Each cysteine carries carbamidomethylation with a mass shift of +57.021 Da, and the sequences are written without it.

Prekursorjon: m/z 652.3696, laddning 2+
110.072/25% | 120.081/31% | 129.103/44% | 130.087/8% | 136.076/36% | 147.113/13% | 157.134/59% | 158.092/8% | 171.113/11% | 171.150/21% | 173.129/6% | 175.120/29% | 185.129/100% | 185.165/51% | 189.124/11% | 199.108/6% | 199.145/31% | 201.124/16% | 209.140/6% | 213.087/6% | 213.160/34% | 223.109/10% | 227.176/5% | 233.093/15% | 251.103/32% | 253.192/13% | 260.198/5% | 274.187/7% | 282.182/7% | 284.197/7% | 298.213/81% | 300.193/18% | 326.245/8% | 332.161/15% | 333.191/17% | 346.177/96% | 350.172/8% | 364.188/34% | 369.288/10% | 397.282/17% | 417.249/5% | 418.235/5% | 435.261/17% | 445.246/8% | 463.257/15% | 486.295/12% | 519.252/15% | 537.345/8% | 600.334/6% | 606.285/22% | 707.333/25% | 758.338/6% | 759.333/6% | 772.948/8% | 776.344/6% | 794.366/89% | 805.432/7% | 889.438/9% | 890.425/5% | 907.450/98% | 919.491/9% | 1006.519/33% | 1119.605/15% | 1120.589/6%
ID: AILVLSTSGESAR
ID confidence: 0.99
Modified residues: none
Calculated monoisotopic mass: 1302.7143 Da
Explained intensity: 56%
Backbone bonds with an ion: 9 of 12
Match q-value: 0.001
Source protein: Pyruvate kinase (ace-8, Q7RVA8)
Species: Neurospora crassa
Specificity: one end was not made by the enzyme
Ions assigned:
- 157.134: a2
- 158.092: y1-NH3
- 173.129: int LS-CO
- 175.120: y1
- 185.129: b2
- 185.165: int LV-CO
- 201.124: int LS
- 213.160: int LV
- 227.176: int IL
- 282.182: int VLS-H2O
- 298.213: b3
- 300.193: int VLS
- 326.245: int ILV
- 333.191: y3
- 369.288: a4
- 397.282: b4
- 519.252: y5
- 606.285: y6
- 707.333: y7
- 794.366: y8
- 889.438: y9-H2O
- 890.425: y9-NH3
- 907.450: y9
- 1006.519: y10
- 1119.605: y11

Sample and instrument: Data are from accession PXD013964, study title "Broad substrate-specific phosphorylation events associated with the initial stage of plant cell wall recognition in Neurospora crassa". organism=Neurospora crassa. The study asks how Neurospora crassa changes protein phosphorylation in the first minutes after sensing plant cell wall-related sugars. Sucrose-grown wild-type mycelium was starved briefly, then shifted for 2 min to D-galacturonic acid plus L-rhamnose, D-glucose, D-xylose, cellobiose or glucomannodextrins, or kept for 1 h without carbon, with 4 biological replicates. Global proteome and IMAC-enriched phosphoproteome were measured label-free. The sample: strain: FGSC 2489; genotype: wild type; medium: Vogel's salts, pre-grown on 2% sucrose; treatment: D-xylose; dose: 2 mM; time: 2 minute. Digestion protease: trypsin. Measurements were performed with Q Exactive as the instrument.